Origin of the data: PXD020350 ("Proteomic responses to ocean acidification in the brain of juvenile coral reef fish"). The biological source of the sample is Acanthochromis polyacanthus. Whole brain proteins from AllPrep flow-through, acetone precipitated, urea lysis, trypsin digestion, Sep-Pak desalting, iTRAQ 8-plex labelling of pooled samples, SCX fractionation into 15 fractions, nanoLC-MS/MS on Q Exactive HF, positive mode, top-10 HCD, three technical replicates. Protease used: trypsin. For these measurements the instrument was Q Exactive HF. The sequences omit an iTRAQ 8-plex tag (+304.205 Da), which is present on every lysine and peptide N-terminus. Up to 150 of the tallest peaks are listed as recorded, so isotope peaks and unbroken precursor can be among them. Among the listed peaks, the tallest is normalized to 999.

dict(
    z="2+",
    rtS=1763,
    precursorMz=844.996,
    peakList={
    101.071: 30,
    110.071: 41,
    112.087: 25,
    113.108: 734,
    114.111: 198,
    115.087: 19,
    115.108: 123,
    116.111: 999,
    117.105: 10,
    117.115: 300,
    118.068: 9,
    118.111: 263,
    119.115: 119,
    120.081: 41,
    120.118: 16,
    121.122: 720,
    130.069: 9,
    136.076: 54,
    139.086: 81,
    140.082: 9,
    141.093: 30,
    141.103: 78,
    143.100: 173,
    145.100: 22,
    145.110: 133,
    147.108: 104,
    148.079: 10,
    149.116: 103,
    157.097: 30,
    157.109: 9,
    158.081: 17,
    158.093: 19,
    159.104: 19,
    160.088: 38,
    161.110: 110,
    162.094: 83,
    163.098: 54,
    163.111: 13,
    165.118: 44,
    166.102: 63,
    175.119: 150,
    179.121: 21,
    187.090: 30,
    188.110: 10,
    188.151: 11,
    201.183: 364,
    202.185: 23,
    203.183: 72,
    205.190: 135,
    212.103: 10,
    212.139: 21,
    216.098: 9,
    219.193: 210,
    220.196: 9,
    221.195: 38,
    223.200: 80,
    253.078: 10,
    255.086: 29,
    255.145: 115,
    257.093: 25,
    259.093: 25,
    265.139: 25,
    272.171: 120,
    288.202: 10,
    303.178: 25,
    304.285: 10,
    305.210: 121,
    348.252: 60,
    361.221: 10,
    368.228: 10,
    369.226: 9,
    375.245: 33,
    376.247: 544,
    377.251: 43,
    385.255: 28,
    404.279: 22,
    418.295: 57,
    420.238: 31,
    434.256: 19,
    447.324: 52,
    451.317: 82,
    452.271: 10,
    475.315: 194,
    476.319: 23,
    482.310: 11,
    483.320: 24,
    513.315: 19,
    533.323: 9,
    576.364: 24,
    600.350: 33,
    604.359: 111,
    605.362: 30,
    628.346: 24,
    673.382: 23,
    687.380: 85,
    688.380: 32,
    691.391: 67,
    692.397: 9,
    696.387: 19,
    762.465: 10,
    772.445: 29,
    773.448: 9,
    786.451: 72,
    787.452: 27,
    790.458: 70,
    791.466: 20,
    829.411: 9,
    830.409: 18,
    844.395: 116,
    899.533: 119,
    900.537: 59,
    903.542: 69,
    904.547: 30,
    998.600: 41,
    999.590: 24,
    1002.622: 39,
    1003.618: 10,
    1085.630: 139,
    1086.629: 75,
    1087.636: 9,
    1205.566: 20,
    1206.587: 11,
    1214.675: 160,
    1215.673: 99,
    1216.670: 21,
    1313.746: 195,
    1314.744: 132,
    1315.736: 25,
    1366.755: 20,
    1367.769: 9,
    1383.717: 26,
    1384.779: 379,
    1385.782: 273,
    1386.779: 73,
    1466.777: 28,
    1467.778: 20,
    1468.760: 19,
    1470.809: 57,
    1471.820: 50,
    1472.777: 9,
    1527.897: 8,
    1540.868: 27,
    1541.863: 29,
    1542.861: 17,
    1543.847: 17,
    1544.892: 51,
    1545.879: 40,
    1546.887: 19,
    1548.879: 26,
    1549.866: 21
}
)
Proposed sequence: AVESVLVSSQLPR - secure
Modifications: only the fixed ones; Calculated mass: 1687.9775 Da; Matched intensity: 61%; Bond coverage: 12 of 12; Neutral mass: 1687.977 Da; Order not shown by the fragments: none
Marked peaks: immonium Q = 101.071, immonium R-NH3 = 112.087, tag reporter = 113.108, tag reporter = 114.111, tag reporter = 115.108, tag reporter = 116.111, tag reporter = 117.105, tag reporter = 117.115, tag reporter = 118.111, tag reporter = 119.115, tag reporter = 120.118, tag reporter = 121.122, y1-H2O = 157.109, y1-NH3 = 158.093, y1 = 175.119, internal-SQ = 216.098, y2-NH3 = 255.145, y2 = 272.171, intact tag = 305.210, a1 = 348.252, y3-NH3 = 368.228, b1 = 376.247, b1 13C = 377.251, y3 = 385.255, a2 = 447.324, b2 = 475.315, b2 13C = 476.319, y4 = 513.315, a3 = 576.364, y5 = 600.350, b3 = 604.359, b3 13C = 605.362, b4-H2O = 673.382, y6 = 687.380, y6 13C = 688.380, b4 = 691.391, b4 13C = 692.397, a5 = 762.465, b5-H2O = 772.445, b5-H2O 13C = 773.448, y7 = 786.451, y7 13C = 787.452, b5 = 790.458, b5 13C = 791.466, y8 = 899.533, y8 13C = 900.537, b6 = 903.542, b6 13C = 904.547, y9 = 998.600, b7 = 1002.622, b7 13C = 1003.618, y10 = 1085.630, y10 13C = 1086.629, y10 13C2 = 1087.636, y11 = 1214.675, y11 13C = 1215.673, y11 13C2 = 1216.670, y12 = 1313.746, y12 13C = 1314.744, y12 13C2 = 1315.736